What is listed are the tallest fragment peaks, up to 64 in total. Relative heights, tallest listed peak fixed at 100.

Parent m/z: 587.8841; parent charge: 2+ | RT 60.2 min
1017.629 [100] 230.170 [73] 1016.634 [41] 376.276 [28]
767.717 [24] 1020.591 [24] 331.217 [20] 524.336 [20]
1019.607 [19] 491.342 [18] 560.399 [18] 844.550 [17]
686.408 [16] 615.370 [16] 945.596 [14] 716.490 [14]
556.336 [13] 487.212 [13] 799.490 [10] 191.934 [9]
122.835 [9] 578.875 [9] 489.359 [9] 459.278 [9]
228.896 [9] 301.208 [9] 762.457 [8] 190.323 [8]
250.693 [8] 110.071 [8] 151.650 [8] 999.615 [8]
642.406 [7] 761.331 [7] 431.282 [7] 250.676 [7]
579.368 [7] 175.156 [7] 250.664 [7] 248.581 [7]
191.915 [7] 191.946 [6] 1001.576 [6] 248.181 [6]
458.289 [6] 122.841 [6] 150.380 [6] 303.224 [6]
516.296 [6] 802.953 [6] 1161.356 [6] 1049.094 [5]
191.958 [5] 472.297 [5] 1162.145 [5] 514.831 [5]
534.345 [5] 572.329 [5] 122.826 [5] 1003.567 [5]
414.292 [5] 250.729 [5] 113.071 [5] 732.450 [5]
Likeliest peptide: (tmt)-TQGVALK(tmt)
Reliability: 0.99
Modifications: a TMT 6/10/11-plex tag on the N-terminus and a TMT 6/10/11-plex tag on K7 | Formula: C47[13C]8H97N11[15N]2O14 | Theoretical neutral mass: 1173.7487 Da | Mass error: +4.2 ppm | Intensity explained: 33% | Bonds covered: 6 of 6 | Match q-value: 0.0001 | Precursor neutral mass: 1173.754 Da | Stretches of unproven order: none
Peaks accounted for: 230.170 [cleaved tag] | 376.276 [y1] | 331.217 [b1] | 560.399 [y3] | 844.550 [y6] | 686.408 [b5] | 615.370 [b4] | 716.490 [y5] | 799.490 [b6] | 578.875 [p-H2O 2+] | 489.359 [y2] | 459.278 [b2] | 431.282 [a2] | 579.368 [p-NH3 2+] | 303.224 [a1] | 516.296 [b3]

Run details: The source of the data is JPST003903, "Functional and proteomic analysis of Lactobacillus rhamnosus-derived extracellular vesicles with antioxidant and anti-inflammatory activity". Biological source: Lacticaseibacillus rhamnosus. Sample conditions: strain: BS-Pro-8 (KCTC 15876BP); material: bacterial vesicles (extracellular vesicles and cell-derived vesicles, pooled); method: TMT 6-plex, nano-LC C18, Orbitrap Exploris 480; tmt channels: extracellular vesicles and cell-derived vesicles. Proteolysis was carried out with trypsin. Fragmented using HCD.